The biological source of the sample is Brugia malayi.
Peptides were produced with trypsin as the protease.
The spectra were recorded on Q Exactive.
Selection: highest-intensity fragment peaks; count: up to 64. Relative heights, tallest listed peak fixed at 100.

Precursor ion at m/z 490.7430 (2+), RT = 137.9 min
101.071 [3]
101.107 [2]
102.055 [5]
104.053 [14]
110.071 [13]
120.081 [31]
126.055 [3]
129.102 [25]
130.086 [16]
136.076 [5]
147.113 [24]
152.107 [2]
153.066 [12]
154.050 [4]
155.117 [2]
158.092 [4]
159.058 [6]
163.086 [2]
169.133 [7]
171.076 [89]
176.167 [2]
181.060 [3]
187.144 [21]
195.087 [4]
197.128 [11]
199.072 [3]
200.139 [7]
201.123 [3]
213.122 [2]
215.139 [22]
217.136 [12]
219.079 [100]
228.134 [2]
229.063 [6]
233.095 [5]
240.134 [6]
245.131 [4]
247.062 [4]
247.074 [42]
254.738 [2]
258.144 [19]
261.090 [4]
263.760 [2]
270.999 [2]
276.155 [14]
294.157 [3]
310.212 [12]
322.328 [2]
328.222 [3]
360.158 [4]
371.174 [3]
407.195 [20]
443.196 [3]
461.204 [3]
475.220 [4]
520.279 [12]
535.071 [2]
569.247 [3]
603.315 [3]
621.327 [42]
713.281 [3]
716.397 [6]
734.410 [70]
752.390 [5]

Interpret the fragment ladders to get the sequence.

The precursor m/z of 490.7430 at charge 2+ translates to a neutral mass of 979.471 Da.

From the C-terminus, the y series, with water plus one proton (19.018) as its origin:
y1 147.113: +128.095 = K
y2 276.155: +129.042 = E
y3 407.195: +131.040 = M
y4 520.279: +113.084 = L/I
y5 621.327: +101.048 = T
y6 734.410: +113.083 = L/I
What is left from the last y ion to MH+: 246.07 = possibly D + M (order not shown)

The b series is read from the N-terminus and starts from a proton (1.007):
b2 247.074: +246.067 = possibly D + M (order not shown)
b3 360.158: +113.084 = L/I
b4 461.204: +101.046 = T

These singly charged ions give only part of the sequence: <246.067>LTLMEK. I and L are not distinguished.

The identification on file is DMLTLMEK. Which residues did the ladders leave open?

Gap 246.067 -> DM (246.067)
Peptide mass: 979.472 Da (calculated).

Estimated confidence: very high, 99%
Ion assignments: 147.113 y1+, 276.155 y2+, 407.195 y3+, 520.279 y4+, 621.327 y5+, 734.410 y6+, 247.074 b2+, 360.158 b3+, 461.204 b4+, 129.102 y1-H2O+, 130.086 y1-NH3+, 258.144 y2-H2O+, 603.315 y5-H2O+, 716.397 y6-H2O+, 229.063 b2-H2O+, 443.196 b4-H2O+, 219.079 a2+, 187.144 internal LT-CO, 197.128 internal LT-H2O, 215.139 internal LT, 217.136 internal ML-CO, 233.095 internal ME-CO, 245.131 internal ML, 261.090 internal ME, 310.212 internal LTL-H2O, 328.222 internal LTL, 475.220 internal TLME, 101.107 immonium K, 102.055 immonium E, 104.053 immonium M